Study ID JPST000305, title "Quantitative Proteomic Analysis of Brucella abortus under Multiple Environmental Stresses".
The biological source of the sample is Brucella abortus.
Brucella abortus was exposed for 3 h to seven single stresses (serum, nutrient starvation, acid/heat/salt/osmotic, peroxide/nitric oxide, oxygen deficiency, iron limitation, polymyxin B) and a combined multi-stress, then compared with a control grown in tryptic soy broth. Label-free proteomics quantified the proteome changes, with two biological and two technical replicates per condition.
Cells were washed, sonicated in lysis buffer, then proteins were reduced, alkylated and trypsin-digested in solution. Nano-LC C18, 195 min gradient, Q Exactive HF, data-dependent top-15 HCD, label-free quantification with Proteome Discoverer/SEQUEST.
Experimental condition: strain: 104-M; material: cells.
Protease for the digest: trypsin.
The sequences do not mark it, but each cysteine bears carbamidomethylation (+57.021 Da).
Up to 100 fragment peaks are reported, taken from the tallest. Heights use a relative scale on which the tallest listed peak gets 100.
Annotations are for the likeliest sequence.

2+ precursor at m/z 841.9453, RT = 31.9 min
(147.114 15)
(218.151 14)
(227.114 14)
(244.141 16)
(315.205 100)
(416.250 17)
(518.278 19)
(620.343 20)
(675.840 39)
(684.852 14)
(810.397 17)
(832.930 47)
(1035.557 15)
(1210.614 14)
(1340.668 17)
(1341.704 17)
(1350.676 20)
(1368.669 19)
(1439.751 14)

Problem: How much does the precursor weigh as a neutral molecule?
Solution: 1681.876 Da [(m/z − 1.00728) × 2].

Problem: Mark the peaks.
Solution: 147.11 (y1 +K), 218.15 (y2 +A), 315.21 (y3 +P), 416.25 (y4 +T), 620.34 (y6 +FG), 1439.75 (y14), 244.14 (b2 +SR), 810.40 (b7), 1210.61 (b11), 1368.67 (b13 +GT), 684.85 (b13++), 227.11 (b2-NH3), 1350.68 (b13-H2O), 675.84 (b13-H2O++), 832.93 (prec-H2O++)

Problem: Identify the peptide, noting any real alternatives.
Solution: SRPGFQHGPVFGTPAK (0.99)

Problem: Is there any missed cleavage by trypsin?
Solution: Missed sites: 0.

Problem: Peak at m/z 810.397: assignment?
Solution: You are looking at b7 at m/z 810.397, which corresponds to the first 7 residues (SRPGFQH), charge 1+.